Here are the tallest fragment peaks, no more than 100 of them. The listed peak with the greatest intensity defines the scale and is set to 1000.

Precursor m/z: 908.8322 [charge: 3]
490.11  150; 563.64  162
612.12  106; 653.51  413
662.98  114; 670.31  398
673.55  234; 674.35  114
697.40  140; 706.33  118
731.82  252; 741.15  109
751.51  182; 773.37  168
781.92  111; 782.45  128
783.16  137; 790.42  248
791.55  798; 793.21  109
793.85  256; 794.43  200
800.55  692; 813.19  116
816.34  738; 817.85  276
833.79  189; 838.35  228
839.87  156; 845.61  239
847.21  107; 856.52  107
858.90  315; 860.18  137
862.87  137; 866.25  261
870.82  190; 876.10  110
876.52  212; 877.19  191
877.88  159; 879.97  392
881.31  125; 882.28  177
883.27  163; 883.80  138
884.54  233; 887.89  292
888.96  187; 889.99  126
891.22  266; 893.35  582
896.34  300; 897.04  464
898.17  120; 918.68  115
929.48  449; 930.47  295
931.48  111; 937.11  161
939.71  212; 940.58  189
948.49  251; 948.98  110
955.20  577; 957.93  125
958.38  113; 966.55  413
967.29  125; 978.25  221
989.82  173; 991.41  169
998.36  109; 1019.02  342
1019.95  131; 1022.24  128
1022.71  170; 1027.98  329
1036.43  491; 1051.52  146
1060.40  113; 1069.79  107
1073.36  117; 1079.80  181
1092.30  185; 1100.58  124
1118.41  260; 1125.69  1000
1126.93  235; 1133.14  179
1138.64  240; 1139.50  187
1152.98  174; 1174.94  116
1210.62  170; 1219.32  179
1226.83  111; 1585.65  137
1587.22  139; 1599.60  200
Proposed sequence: [+229.1629]-TGHLLSQPFNSSTPVLYYNK[+229.1629] - 99%
Modifications: a TMT 6/10/11-plex tag on the N-terminus and a TMT 6/10/11-plex tag on K20
Calculated monoisotopic mass: 2723.4688 Da
Precursor error: +2.2 ppm
Matched intensity: 31%
Bonds covered: 11 of 19
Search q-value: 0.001
Source protein: sn-glycerol-3-phosphate-binding periplasmic protein UgpB (ugpB, P0AG81)
Location: 133-152
Protein's organism: Escherichia coli
Residues whose order the peaks leave open: T1-H3, S6-Q7, P8-F9, P14-V15, Y18-K20
Labelled peaks:
y3 653.51
y4 816.34
y5 929.48
y7 1125.69
y8 1226.83
y13²⁺ 879.97
y17²⁺ 1100.58
b5 751.51
b7 966.55
b9 1210.62
b10²⁺ 662.98
b11²⁺ 706.33
b13²⁺ 800.55
b16²⁺ 955.20
b17²⁺ 1036.43
b13-H2O²⁺ 791.55
y5 isotope 930.47

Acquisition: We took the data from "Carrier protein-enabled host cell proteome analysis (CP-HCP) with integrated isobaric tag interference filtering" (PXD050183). Sample from Escherichia coli. The study tests how a high-abundance recombinant protein (BSA) interferes with quantification of E. coli host cell proteins in TMT-multiplexed carrier-proteome experiments. It compares MS2 and MS3 (SPS with real-time search) acquisition methods and introduces an interference detection channel to flag co-isolation and co-fragmentation. Sample conditions: strain: DH5-alpha; material: cell lysate digest; medium: LB broth. The protease used was trypsin. Mass spectrometer Orbitrap Fusion, fragmentation CID. Fragment masses are of low resolution, good to about 0.5 m/z.